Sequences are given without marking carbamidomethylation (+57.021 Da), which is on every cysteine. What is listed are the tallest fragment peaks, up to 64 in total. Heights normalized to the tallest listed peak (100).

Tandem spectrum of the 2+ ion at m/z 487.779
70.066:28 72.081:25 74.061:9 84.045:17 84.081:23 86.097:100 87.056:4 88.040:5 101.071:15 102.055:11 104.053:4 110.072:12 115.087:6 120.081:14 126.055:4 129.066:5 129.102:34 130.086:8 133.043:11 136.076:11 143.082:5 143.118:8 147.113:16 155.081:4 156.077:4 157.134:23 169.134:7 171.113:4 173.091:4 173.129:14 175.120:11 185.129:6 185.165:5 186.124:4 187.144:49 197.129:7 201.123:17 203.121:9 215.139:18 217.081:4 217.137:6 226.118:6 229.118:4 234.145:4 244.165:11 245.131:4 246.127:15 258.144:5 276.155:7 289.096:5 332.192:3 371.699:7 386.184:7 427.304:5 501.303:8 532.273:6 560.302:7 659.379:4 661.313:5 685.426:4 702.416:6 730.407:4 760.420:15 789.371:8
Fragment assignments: {"imm. V": 72.081, "a1": 74.061, "imm. E-H2O": 84.045, "imm. K-NH3": 84.081, "imm. L/I": 86.097, "imm. Q": 101.071, "imm. E": 102.055, "y1-H2O": 129.102, "y1-NH3": 130.086, "y1": 147.113, "y2-H2O": 186.124, "a2": 187.144, "b2-H2O": 197.129, "b2": 215.139, "y3": 332.192, "y5": 560.302, "y7": 760.420}
Hits:
1. TLTVEVQGK: confident
Formula: C42H75N11O15
Share of listed intensity explained: 50%
Organism: Giardia intestinalis
Order not fixed by the main ion series: T1-L2, T3-V4, E5-V6, Q7-G8

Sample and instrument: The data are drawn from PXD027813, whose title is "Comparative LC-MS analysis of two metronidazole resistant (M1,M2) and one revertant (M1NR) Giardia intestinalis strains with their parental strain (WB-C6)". Source species: Giardia lamblia ATCC 50803. The sample was digested using trypsin. The spectra come from Q Exactive Plus, and fragmentation was by HCD.